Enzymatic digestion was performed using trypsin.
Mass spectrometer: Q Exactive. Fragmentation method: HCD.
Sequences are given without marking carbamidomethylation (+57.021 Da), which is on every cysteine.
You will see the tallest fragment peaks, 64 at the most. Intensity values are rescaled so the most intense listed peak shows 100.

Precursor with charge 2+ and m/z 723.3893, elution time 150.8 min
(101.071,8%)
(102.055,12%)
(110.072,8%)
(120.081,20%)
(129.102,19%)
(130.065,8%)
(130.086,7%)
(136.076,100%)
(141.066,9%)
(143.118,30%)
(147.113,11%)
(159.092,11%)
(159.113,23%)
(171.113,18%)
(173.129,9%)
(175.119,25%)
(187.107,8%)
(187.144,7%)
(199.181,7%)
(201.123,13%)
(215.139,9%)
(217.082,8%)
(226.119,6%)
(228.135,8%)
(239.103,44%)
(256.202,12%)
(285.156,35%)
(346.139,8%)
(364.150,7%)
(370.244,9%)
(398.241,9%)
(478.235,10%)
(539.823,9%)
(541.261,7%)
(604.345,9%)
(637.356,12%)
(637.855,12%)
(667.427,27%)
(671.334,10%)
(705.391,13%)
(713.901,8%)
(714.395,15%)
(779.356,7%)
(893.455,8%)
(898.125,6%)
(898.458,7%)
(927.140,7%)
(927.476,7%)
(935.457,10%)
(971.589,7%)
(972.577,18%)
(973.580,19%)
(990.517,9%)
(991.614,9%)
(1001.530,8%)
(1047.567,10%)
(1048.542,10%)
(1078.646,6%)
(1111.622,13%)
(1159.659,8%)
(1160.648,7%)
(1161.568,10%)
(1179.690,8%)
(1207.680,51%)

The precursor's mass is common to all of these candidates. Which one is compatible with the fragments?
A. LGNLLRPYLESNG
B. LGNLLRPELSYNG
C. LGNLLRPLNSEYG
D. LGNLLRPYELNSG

Result: C, LGNLLRPLNSEYG. How many b and y ions does each candidate match? 7 for A, 7 for B, 13 for C and 7 for D.

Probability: 99%
Peak labels:
ion	m/z
imm. E	102.055
imm. Y	136.076
a2	143.118
b2	171.113
internal SE	217.082
internal NL	228.135
y2	239.103
b3	285.156
a4	370.244
b4	398.241
b10 2+	539.823
internal PLNSE	541.261
b11 2+	604.345
b6	667.427
y7	779.356
y8	935.457
b9	991.614
y9	1048.542
b10	1078.646
a11	1179.690
b11	1207.680